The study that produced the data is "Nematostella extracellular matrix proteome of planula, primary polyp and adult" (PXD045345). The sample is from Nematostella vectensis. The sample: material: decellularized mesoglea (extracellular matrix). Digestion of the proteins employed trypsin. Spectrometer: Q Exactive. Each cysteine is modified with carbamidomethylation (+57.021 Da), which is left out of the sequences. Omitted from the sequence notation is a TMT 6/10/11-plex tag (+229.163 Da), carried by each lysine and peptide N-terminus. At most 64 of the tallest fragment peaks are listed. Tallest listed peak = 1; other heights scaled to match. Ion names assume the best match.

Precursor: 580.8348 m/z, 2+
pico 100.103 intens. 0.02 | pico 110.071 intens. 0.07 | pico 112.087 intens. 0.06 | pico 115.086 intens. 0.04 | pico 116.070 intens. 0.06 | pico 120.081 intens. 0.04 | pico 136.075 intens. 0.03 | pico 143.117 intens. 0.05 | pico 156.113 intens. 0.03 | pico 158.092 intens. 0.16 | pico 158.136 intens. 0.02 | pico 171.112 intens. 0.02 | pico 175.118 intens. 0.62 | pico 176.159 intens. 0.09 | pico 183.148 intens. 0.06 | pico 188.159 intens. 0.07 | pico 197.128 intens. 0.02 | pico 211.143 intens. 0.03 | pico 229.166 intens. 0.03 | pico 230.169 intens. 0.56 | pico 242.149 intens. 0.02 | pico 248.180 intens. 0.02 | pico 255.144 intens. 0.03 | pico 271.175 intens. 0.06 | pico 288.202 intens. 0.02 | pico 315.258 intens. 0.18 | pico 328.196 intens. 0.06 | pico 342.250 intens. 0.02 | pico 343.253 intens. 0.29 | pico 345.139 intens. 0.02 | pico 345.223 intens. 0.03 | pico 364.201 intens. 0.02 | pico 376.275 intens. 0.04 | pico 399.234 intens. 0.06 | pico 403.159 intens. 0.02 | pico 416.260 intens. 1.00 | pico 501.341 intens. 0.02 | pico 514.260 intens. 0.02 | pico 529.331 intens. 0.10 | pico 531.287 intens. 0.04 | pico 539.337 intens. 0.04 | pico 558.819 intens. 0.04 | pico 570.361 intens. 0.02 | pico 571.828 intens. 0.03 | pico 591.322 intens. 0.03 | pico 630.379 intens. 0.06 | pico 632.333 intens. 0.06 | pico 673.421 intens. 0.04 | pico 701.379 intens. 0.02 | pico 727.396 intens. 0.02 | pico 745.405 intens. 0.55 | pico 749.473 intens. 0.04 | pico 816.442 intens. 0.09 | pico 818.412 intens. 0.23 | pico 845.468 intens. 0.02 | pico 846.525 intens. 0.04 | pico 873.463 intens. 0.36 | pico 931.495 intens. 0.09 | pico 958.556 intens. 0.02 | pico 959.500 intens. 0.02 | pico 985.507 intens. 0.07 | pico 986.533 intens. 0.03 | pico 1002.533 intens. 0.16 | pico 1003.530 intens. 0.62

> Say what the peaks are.
112.087,R-NH3 immonium
143.117,int. GI-CO
158.092,y(1)-NH3
171.112,int. GI
175.118,y(1)
230.169,cleaved tag
242.149,int. AGI
271.175,y(2)-NH3
288.202,y(2)
315.258,a(1)
328.196,y(3)-NH3
343.253,b(1)
345.139,int. TDAG
345.223,y(3)
399.234,y(4)-NH3
403.159,int. WTD
416.260,y(4)
501.341,a(2)
514.260,y(5)-NH3
529.331,b(2)
531.287,y(5)
571.828,p-H2O++
630.379,b(3)
632.333,y(6)
727.396,b(4)-H2O
745.405,b(4)
816.442,b(5)
818.412,y(7)
845.468,a(6)
873.463,b(6)

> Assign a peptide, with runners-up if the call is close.
LWTDAGIR
Reliability: confident, 99%

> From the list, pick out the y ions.
y1, y2, y3, y4, y5, y6 and y7.